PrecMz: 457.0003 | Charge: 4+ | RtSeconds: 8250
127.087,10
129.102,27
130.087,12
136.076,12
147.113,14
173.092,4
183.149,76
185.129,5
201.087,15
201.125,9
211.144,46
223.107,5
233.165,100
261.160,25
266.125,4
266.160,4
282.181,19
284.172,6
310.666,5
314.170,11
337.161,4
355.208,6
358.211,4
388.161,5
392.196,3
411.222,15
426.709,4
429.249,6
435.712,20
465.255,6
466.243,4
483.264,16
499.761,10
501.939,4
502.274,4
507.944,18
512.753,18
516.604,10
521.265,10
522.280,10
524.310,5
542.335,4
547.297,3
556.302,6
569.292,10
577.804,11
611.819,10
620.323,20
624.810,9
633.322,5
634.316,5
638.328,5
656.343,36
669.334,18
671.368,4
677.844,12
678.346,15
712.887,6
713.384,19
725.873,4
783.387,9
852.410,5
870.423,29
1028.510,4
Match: [Carbamyl]-FIPLAELKSYHQAHK
ID confidence: very high, 99%
Modifications: carbamylation on the N-terminus
Monoisotopic mass: 1823.9683 Da
Explained intensity: 42%
Backbone bonds with an ion: 12 of 14
From protein: Thymocyte nuclear protein 1 (THYN1, Q9P016)
Location: 172-186
Order not shown by the fragments: F1-I2, A5-E6
Fragment assignments:
129.10: y1-H2O
130.09: y1-NH3
136.08: immonium Y
147.11: y1
266.16: y2-H2O
282.18: int. PLA
284.17: y2
310.67: y5(2+)
314.17: int. LAE
337.16: int. HQA
355.21: y3
388.16: int. SYH
392.20: y6(2+)
411.22: int. PLAE
426.71: y7-H2O(2+)
435.71: y7(2+)
465.26: y4-H2O
466.24: y4-NH3
483.26: y4
499.76: y8(2+)
507.94: y13(3+)
524.31: int. PLAEL
547.30: y9-H2O(2+)
556.30: y9(2+)
611.82: y10-H2O(2+)
620.32: y5
656.34: y11(2+)
712.89: y12(2+)
783.39: y6
852.41: y7-H2O
870.42: y7

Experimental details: Sample: Homo sapiens. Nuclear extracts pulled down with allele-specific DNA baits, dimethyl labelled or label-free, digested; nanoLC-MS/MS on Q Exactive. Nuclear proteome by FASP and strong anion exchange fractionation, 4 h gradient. Recorded for this sample: strain: LoVo. The protease here was trypsin. Fragmentation was done with HCD.